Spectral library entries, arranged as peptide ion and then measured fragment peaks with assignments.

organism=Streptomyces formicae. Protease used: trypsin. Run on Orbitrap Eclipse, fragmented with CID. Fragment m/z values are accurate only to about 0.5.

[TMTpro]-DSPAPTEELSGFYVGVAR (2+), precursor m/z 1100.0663
402.27	37 y4
420.30	373 b1
479.27	46 a2
501.31	32 y5
507.28	186 b2
566.31	23
586.25	23 b3-H2O
604.33	36 b3
647.38	101 a4 or y6-NH3
657.39	38 b4-H2O
664.39	80 y6
675.39	324 b4
811.44	39 y7
868.46	115 y8
873.50	35 b6
955.54	196 y9
956.48	25 y9 M+1
1002.46	129 b7
1029.90	40
1039.60	42
1046.93	25
1047.55	67
1059.10	25
1064.91	273
1065.39	142
1068.67	265 y10
1069.55	32 y10 M+1
1073.72	61
1075.84	30
1078.05	64
1078.54	30
1079.00	24
1082.12	104
1085.11	27
1131.56	131 b8
1197.65	205 y11
1198.60	30 y11 M+1
1244.61	155 b9
1313.60	36 b10-H2O
1326.70	84 y12
1331.64	81 b10
1388.64	46 b11
1427.71	53 y13
1506.67	40 y14-H2O
1507.76	41
1524.75	941 y14
1525.76	180 y14 M+1
1535.74	112 b12
1595.80	108 y15
1674.87	27 y16-H2O
1692.85	602 y16
1693.83	130 y16 M+1
1698.82	73 b13
1699.81	25 b13 M+1
1761.85	69 y17-H2O
1779.85	999 y17
1780.88	286 y17 M+1
1781.83	23
1797.83	124 b14
1894.87	44
1953.87	45 b16
1966.93	30
1967.85	35
1969.93	35
Estimated probability: 0.99